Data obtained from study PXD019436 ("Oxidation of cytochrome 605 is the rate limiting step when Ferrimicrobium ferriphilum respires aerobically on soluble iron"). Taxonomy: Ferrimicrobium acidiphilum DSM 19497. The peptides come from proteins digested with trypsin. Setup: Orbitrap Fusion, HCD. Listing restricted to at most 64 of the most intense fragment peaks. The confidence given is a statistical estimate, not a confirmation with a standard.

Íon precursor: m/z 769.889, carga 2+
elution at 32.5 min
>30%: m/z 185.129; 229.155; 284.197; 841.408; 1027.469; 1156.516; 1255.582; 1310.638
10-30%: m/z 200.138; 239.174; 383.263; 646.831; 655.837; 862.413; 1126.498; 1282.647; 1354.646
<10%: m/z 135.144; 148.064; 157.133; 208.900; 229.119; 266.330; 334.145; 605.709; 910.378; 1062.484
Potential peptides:
* IAVVEGEPDRDEPI (prob. 90%)
Organism: Ferrimicrobium acidiphilum
Precursor neutral mass: 1537.763 Da
Ion assignments:
m/z 841.408: y7
m/z 1156.516: y10
m/z 1027.469: y9
m/z 1255.582: y11
m/z 229.155: y2
m/z 284.197: b3
m/z 185.129: b2
m/z 1354.646: y12
m/z 383.263: b4
m/z 229.119: VE internal
m/z 157.133: a2